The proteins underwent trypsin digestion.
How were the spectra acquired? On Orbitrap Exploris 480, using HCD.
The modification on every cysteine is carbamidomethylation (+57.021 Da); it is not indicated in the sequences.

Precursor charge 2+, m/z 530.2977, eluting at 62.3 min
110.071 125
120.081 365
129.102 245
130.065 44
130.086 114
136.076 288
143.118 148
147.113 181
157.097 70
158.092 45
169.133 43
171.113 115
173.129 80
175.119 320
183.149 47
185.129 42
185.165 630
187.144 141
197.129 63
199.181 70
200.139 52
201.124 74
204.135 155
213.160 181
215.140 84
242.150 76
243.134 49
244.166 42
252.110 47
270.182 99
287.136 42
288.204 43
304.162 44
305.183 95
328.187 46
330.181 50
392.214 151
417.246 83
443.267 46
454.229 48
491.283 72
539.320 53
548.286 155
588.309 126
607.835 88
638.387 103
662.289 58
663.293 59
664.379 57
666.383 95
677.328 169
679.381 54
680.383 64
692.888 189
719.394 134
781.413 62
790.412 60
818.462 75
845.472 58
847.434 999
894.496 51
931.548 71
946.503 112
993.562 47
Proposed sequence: LVGLEMIER (firm, 99%)
PTMs: none
Molecular formula: C46H82N12O14S
Precursor mass error: +1.3 ppm
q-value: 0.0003
Precursor neutral mass: 1058.581 Da
Stretches of unproven order: none
Peaks accounted for: 158.09 (y(1)-NH3), 175.12 (y(1)), 185.17 (a(2)), 213.16 (b(2)), 270.18 (b(3)), 287.14 (y(2)-NH3), 304.16 (y(2)), 417.25 (y(3)), 548.29 (y(4)), 677.33 (y(5)), 790.41 (y(6)), 847.43 (y(7)), 946.50 (y(8))